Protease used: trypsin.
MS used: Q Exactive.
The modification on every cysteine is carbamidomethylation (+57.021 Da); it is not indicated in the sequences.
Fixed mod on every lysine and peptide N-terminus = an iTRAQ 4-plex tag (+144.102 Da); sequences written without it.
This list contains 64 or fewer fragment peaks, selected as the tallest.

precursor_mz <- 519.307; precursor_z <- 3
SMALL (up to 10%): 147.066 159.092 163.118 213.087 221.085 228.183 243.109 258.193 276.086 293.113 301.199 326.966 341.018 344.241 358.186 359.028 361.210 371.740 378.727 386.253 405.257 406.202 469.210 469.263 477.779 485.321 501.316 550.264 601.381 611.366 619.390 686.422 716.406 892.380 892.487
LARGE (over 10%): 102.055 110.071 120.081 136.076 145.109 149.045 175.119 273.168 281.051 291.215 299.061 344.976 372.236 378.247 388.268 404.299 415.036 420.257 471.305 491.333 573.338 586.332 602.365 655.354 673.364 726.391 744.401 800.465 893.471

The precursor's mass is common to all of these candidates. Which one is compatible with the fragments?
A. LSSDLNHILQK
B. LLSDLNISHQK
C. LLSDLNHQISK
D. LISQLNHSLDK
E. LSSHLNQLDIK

Answer: C (LLSDLNHQISK).

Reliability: secure, 99%
Annotation: 291.215 [y1], 378.247 [y2], 491.333 [y3], 619.390 [y4], 378.727 [y5^2], 258.193 [b1], 573.338 [b4], 686.422 [b5], 800.465 [b6], 469.263 [b7^2], 601.381 [y4-18], 602.365 [y4-17], 110.071 [imm H], 145.109 [intact tag]